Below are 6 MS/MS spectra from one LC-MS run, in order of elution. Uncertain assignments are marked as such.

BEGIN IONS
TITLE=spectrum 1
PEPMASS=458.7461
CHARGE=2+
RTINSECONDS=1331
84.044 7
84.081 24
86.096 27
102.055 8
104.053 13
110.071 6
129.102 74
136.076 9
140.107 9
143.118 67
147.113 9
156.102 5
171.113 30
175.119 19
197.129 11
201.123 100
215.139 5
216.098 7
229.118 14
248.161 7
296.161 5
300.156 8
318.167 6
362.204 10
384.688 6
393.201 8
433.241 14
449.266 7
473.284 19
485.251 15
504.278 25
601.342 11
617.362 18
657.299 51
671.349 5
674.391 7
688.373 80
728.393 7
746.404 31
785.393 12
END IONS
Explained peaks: y_1 = 175.119 | y_3 = 473.284 | y_4 = 601.342 | y_5 = 688.373 | b_2 = 229.118 | y_5-NH3 = 671.349 | a_2 = 201.123 | Q-NH3 immonium = 84.044 | L/I immonium = 86.096
Peptide matches:
- DISQNK(prop)R, probable
Elemental formula: C37H65N13O14
Theoretical neutral mass: 915.4774 Da
Matched intensity: 35%

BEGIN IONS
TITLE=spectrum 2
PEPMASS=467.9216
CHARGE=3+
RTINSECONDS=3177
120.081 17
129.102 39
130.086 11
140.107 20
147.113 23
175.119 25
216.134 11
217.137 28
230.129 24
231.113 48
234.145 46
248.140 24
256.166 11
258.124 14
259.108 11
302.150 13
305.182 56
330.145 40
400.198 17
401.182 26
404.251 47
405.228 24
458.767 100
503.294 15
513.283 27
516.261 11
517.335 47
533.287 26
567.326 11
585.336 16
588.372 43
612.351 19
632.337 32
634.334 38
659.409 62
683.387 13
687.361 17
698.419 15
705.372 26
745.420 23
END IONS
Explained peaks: y_1 = 175.119 | y_4 = 503.294 | y_5 = 632.337 | y_6 = 745.420
Peptide matches:
- GGNK(prop)MIIEEAKR, outside chance

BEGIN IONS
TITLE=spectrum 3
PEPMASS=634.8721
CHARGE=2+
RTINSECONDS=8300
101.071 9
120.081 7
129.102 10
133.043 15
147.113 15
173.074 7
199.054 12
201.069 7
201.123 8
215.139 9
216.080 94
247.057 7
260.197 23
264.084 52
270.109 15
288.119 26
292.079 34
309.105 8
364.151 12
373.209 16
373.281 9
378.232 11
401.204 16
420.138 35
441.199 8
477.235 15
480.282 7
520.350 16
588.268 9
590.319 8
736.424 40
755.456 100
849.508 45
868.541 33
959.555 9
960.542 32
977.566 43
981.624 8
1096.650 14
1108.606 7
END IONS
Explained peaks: y_5 = 755.456 | y_5^2 = 378.232 | y_6 = 868.541 | y_7 = 981.624 | y_8 = 1096.650 | b_3 = 288.119 | b_4 = 401.204 | b_3-H2O = 270.109 | a_4 = 373.209
Peptide matches:
- ATDILPK(prop)WLR, uncertain

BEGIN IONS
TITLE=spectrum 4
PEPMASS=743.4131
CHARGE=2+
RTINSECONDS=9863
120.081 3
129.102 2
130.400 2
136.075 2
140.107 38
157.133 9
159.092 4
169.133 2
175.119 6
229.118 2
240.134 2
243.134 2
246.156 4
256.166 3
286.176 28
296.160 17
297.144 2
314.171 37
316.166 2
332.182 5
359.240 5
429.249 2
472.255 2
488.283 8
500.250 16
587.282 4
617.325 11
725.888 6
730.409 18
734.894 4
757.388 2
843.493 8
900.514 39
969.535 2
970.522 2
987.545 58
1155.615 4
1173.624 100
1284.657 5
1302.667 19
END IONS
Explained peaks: none made
Peptide matches: no confident match

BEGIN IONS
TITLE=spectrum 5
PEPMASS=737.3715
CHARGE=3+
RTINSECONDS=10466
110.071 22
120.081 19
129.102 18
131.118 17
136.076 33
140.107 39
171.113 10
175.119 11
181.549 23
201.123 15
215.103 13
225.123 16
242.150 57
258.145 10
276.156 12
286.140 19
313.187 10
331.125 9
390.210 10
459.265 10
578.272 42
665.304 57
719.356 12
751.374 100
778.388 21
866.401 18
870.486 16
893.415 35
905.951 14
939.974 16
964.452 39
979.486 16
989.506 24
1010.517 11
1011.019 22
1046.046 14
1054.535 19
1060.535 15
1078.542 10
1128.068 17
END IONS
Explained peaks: y_1 = 175.119 | y_4 = 390.210 | y_6 = 578.272 | y_7 = 665.304 | y_8 = 778.388 | y_9 = 893.415 | y_10 = 964.452 | b_2 = 171.113 | int(LSG) = 258.145 | F immonium = 120.081
Peptide matches:
- LGVQDLFNSSK(prop)ADLSGMSGAR picked at isotope +1, uncertain

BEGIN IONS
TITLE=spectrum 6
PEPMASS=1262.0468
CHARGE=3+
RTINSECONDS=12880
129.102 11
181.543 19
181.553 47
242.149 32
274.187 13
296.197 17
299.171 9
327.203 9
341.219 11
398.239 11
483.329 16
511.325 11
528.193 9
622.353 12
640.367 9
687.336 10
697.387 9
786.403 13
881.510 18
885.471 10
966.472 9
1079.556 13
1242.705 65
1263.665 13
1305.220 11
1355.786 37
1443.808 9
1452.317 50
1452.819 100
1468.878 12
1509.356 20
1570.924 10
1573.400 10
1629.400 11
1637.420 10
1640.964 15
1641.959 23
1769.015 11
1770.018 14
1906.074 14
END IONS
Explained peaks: y_2 = 274.187 | y_11 = 1242.705 | y_12 = 1355.786 | y_13 = 1468.878 | y_15 = 1640.964 | y_16 = 1769.015 | y_17 = 1906.074 | y_26^2 = 1452.317 | y_29^2 = 1637.420 | b_3 = 242.149 | b_6 = 511.325 | b_7 = 640.367 | b_9 = 881.510 | b_14 = 1452.819 | y_26-NH3^2 = 1443.808 | b_7-H2O = 622.353 | a_6 = 483.329 | int(PVV) = 296.197 | int(GLGV) = 327.203 | int(LGLG) = 341.219 | int(PVVFED) = 687.336 | y_15 isotope = 1641.959 | y_16 isotope = 1770.018
Peptide matches:
- ALGLGVEQLPVVFEDVVLHQATILPK(prop)TGTVSLEVR, outside chance

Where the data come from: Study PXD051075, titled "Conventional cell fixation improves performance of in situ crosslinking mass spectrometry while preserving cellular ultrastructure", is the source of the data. Species in the dataset: Escherichia coli and Homo sapiens. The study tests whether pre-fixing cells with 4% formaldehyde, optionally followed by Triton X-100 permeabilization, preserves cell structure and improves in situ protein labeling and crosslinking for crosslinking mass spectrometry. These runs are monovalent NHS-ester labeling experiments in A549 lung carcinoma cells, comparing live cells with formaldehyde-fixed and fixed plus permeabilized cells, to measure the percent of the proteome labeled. Experimental condition: strain: A549; material: cells; treatment: no fixation; dose: 1 mM labeling reagent; time: 30 min labeling; medium: Ham's F-12K with 10% FBS. Peptides were produced with trypsin as the protease. Mass spectrometer Orbitrap Eclipse, fragmentation HCD.